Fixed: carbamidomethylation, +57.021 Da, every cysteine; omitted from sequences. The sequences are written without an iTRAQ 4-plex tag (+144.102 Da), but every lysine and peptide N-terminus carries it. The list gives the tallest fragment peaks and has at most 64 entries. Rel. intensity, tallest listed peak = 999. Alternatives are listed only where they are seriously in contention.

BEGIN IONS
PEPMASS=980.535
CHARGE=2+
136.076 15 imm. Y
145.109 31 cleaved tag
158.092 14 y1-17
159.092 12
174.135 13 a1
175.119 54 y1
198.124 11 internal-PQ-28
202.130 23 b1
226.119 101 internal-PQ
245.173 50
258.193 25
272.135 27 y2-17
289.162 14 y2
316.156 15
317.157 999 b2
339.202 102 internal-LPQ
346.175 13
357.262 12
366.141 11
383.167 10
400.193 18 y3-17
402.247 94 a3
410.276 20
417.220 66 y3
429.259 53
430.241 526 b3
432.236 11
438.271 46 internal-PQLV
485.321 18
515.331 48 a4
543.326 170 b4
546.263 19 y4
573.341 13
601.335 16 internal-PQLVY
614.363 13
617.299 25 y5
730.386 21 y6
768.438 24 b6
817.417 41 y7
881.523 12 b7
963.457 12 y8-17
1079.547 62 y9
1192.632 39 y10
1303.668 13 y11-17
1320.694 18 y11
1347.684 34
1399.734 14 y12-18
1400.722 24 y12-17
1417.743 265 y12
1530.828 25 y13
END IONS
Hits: {"GDILPQLVYSLAEQNR": 0.99}
PTMs: only the fixed ones
Formula: C84[13C]3H142N23[15N]O27
Theoretical neutral mass: 1959.0547 Da
Matched intensity: 91%
Species: Mus musculus
Observed mass: 1959.055 Da

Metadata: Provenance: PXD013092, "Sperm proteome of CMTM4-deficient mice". The material is from Mus musculus. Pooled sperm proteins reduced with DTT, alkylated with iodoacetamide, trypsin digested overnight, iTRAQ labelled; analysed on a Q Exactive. Cleavage enzyme: trypsin. Mass spectrometer: Q Exactive.